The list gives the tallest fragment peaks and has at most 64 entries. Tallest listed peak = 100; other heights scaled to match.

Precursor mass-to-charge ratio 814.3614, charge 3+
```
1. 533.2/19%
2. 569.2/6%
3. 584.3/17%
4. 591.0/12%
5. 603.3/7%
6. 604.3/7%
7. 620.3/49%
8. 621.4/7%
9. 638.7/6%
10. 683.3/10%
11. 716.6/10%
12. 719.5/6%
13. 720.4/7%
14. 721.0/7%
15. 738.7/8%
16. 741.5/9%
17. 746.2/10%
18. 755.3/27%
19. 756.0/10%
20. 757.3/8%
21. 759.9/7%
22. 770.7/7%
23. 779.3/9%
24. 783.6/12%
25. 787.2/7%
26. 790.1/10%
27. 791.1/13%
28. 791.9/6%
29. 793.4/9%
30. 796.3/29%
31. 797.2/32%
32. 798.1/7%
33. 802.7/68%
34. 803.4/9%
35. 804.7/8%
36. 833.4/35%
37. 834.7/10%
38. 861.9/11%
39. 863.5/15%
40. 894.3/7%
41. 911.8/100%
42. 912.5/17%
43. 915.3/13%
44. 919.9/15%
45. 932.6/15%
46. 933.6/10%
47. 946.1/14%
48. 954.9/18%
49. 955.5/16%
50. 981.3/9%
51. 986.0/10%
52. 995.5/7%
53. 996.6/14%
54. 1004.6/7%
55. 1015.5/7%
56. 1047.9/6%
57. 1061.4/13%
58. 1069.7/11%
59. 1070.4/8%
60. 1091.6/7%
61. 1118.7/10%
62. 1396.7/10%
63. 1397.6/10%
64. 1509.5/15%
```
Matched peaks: y4 533.2; y5 620.3; y6 719.5; y7 833.4; y8 932.6; y14++ 790.1; y16++ 919.9; b12 1396.7; b13 1509.5; b13++ 755.3; b14++ 804.7; b15++ 861.9; b16++ 911.8; b17++ 954.9; b17-H2O++ 946.1; b18-H2O++ 996.6; y15++ or b7 863.5; y5 M+1 621.4; y8 M+1 933.6; b12 M+1 1397.6
Candidates, best first:
1. INEDMLM[Oxidation]DESSDIVNVSTEQR | highly likely, 85%
Formula: C97H161N27O42S2 | Monoisotopic mass: 2440.0734 Da | Error: -4.5 ppm | Intensity explained: 44% | Bonds covered: 8 of 20 | Residues whose order the peaks leave open: I1-M5, L6-M7, D8-D12, T18-R21

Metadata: The sample: run type: fraction series; organism: Methanosaeta and Candidatus Velamenicoccus archaeovorus (enrichment culture); material: cells; medium: methanogenic medium with limonene as carbon source; fraction: gel slice 01. Protein cleavage by trypsin. Tandem mass spectra were obtained on LTQ Orbitrap Velos by means of CID fragmentation. Fragments were measured at unit resolution, so match them within 0.5 m/z.